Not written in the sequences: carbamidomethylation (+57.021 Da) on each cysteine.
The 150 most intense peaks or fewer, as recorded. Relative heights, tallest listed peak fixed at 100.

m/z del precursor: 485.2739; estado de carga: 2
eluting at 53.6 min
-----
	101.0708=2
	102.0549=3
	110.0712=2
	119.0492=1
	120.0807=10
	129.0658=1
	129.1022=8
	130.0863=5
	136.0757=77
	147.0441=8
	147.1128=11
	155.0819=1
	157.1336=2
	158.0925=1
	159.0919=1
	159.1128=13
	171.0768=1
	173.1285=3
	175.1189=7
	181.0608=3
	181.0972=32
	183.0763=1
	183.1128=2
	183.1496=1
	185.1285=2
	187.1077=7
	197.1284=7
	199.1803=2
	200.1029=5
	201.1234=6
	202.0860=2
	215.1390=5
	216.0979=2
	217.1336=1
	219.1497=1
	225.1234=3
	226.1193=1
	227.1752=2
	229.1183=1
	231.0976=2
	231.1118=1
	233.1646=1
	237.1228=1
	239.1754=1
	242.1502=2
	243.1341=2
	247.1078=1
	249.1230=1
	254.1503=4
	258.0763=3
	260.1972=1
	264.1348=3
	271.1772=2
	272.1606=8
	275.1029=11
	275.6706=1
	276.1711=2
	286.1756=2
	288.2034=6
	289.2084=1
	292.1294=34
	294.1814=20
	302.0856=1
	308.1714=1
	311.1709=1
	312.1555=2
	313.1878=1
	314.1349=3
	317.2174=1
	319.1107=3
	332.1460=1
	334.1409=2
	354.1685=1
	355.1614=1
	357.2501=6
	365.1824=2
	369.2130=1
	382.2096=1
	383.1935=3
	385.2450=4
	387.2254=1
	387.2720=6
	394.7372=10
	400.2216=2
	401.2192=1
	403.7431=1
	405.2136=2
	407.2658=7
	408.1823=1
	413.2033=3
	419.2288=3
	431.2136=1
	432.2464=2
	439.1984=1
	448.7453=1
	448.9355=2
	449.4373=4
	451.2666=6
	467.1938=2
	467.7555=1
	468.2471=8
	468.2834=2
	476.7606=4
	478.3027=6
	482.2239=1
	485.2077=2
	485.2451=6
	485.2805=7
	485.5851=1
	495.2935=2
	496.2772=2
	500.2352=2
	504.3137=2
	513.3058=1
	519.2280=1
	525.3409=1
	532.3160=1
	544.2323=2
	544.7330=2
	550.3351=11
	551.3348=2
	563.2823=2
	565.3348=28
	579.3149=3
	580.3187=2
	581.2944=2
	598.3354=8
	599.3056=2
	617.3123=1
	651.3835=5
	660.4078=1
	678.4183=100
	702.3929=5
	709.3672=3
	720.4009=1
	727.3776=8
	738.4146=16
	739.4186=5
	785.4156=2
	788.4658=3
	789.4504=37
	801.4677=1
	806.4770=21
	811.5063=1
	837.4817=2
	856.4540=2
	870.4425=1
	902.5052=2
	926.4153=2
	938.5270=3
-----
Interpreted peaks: 147.1128 y1+ +K; 294.1814 y2+ +F; 407.2658 y3+ +I; 478.3027 y4+ +A; 565.3348 y5+ +S; 678.4183 y6+ +L; 806.4770 y7+ +Q; 403.7431 y7++; 292.1294 b2+ +YQ; 405.2136 b3+ +L; 563.2823 b5+ +SA; 129.1022 y1-H2O+; 130.0863 y1-NH3+; 276.1711 y2-H2O+; 660.4078 y6-H2O+; 788.4658 y7-H2O+; 789.4504 y7-NH3+; 394.7372 y7-H2O++; 275.1029 b2-NH3+; 264.1348 a2+; 476.7606 precursor-NH3++; 157.1336 internal AI-CO; 173.1285 internal LS-CO; 183.1128 internal LS-H2O; 185.1285 internal AI; 201.1234 internal LS; 242.1502 internal QL; 254.1503 internal LSA-H2O; 272.1606 internal LSA; 385.2450 internal LSAI; 400.2216 internal QLSA; 419.2288 internal SAIF; 101.0708 immonium Q; 120.0807 immonium F; 136.0757 immonium Y
Call: YQLSAIFK (very high)
PTMs: none
Molecular formula: C47H72N10O12
Bond coverage: 7 of 7
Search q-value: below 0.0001
Protein's organism: Homo sapiens
Neutral mass: 968.533 Da
Order taken from the database: none

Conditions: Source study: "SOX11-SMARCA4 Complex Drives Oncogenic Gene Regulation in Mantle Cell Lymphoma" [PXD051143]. Taxon: Homo sapiens. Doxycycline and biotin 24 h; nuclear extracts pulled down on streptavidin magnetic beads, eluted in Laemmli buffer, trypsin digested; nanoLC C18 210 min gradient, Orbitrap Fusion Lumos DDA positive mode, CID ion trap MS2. Experimental condition: strain: JVM2; material: nuclear protein extract; genotype: BioID2-SOX11 fusion; treatment: doxycycline 0.1 ug/mL and biotin 50 uM; time: 24 h; extract: streptavidin pull-down of biotinylated proteins. Digestion of the proteins employed trypsin. Fragment spectra were generated by HCD and measured on Orbitrap Fusion Lumos.